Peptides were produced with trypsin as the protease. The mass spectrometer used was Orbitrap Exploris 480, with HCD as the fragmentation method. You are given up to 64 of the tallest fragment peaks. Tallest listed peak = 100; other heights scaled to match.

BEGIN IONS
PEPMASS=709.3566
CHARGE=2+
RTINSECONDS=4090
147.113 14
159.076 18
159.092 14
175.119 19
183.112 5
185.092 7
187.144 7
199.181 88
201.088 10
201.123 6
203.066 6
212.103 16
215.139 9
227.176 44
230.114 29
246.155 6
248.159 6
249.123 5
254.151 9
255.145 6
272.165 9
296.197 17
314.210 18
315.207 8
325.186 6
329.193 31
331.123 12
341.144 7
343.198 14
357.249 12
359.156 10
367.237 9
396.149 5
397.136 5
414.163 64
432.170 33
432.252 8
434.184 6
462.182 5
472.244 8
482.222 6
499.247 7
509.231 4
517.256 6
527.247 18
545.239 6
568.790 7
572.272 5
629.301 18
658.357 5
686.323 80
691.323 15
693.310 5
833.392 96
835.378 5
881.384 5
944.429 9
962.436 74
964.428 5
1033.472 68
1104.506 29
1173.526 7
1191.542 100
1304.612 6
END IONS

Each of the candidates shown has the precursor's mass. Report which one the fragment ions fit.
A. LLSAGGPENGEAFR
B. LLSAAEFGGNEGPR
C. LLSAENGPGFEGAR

LLSAAEFGGNEGPR, choice B.

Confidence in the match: very high, 99%
Assigned peaks: [(159.076, "int. SA"), (175.119, "y1"), (183.112, "int. LS-H2O"), (199.181, "a2"), (201.088, "int. AE"), (201.123, "int. LS"), (212.103, "int. SAA-H2O"), (227.176, "b2"), (230.114, "int. SAA"), (255.145, "y2-NH3"), (296.197, "b3-H2O"), (314.210, "b3"), (329.193, "y3"), (343.198, "int. LSAA"), (359.156, "int. SAAE"), (367.237, "b4-H2O"), (629.301, "y6"), (686.323, "y7"), (833.392, "y8"), (944.429, "y9-H2O"), (962.436, "y9"), (1033.472, "y10"), (1104.506, "y11"), (1173.526, "y12-H2O"), (1191.542, "y12")]